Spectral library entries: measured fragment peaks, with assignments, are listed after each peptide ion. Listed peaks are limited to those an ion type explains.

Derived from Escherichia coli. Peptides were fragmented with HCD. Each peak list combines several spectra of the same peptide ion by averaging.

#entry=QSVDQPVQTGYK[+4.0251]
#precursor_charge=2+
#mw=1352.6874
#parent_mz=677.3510
# MZ	INTENSITY (%)	label
101.0713	24	a_1
134.1110	9	y_1-NH3
136.0748	15	Y immonium
151.1378	16	y_1
169.1330	21	int PV-CO
188.1027	14	a_2
197.1257	11	int PV
198.0858	32	b_2-H2O
215.1036	9	int VD
216.0974	22	b_2
244.0925	16	int DQ
297.1559	18	b_3-H2O
298.1382	15	b_3-NH3
371.2220	15	y_3
412.1789	32	b_4-H2O
413.1682	28	b_4-NH3
430.1959	15	b_4
472.2674	35	y_4
540.2428	21	b_5-H2O
582.3169	13	y_5-H2O
600.3265	26	y_5
668.8384	21	precursor-NH3²⁺
796.4414	100	y_7
907.4865	21	y_8-NH3
924.5062	13	y_8
1039.5247	20	y_9
$$$$
Est. probability: 0.99